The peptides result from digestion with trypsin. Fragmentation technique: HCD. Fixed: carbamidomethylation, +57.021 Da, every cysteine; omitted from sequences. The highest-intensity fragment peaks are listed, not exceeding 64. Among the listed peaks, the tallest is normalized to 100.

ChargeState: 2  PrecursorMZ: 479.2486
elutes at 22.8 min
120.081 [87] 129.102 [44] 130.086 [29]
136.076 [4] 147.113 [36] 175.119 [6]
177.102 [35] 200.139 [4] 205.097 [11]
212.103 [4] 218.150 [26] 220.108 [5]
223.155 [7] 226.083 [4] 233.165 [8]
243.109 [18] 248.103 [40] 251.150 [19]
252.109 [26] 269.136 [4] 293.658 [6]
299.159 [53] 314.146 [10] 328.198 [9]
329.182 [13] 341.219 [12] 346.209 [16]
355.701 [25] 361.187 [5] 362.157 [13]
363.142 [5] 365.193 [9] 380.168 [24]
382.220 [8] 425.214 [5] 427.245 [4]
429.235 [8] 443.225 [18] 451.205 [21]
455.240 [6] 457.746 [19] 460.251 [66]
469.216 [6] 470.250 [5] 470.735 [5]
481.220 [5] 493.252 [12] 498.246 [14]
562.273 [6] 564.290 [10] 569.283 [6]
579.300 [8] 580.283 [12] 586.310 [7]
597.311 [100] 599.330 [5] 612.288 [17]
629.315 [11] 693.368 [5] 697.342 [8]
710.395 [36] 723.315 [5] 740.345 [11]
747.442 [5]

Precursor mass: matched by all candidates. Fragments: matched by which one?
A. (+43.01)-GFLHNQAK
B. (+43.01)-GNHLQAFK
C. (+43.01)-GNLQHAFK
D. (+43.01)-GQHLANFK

A, namely (+43.01)-GFLHNQAK.

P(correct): 99%
Peaks accounted for: 147.113 [y1], 218.150 [y2], 346.209 [y3], 460.251 [y4], 597.311 [y5], 299.159 [y5++], 710.395 [y6], 355.701 [y6++], 429.235 [y7++], 248.103 [b2], 361.187 [b3], 498.246 [b4], 612.288 [b5], 740.345 [b6], 129.102 [y1-H2O], 130.086 [y1-NH3], 200.139 [y2-H2O], 328.198 [y3-H2O], 329.182 [y3-NH3], 443.225 [y4-NH3], 580.283 [y5-NH3], 693.368 [y6-NH3], 723.315 [b6-NH3], 220.108 [a2], 470.250 [a4], 470.735 [precursor-NH3++], 223.155 [internal-LH-CO], 243.109 [internal-NQ], 251.150 [internal-LH], 252.109 [internal-HN], 314.146 [internal-NQA], 365.193 [internal-LHN], 380.168 [internal-HNQ], 451.205 [internal-HNQA], 493.252 [internal-LHNQ], 120.081 [F immonium]